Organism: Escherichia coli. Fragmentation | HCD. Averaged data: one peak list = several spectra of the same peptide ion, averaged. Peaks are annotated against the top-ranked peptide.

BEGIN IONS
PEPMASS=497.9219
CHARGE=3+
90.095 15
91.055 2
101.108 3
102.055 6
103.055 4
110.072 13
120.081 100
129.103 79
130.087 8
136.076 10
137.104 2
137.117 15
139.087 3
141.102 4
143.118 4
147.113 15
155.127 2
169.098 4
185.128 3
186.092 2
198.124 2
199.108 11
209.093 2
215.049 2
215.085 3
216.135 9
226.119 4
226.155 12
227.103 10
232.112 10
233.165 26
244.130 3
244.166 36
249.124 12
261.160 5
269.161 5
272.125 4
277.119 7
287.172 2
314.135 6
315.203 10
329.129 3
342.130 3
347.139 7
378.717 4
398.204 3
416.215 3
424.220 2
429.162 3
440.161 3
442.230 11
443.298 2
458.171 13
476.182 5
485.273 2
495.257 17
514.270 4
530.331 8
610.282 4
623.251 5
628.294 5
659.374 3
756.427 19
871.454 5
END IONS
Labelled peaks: 147.113 -> y1; 244.166 -> y2; 315.203 -> y3; 443.298 -> y4; 530.331 -> y5; 659.374 -> y6; 756.427 -> y7; 378.717 -> y7++; 871.454 -> y8; 261.160 -> b2; 129.103 -> y1-H2O; 130.087 -> y1-NH3; 226.155 -> y2-H2O; 233.165 -> a2; 269.161 -> SKA-H2O internal; 287.172 -> SKA internal; 314.135 -> PES internal; 342.130 -> DPE internal; 347.139 -> CKD internal; 416.215 -> ESKA internal; 429.162 -> DPES internal; 442.230 -> PESK internal; 476.182 -> ECKD internal; 101.108 -> immonium K; 102.055 -> immonium E; 120.081 -> immonium F
Rank 1: LFECKDPESKAPK, confident
Theoretical neutral mass: 1490.7439 Da; Intensity explained: 63%; Bond coverage: 9 of 12; Source protein: Metal-binding protein ZinT (zinT, P76344); Location: 148-160; Order not shown by the fragments: L1-F2, E3-K5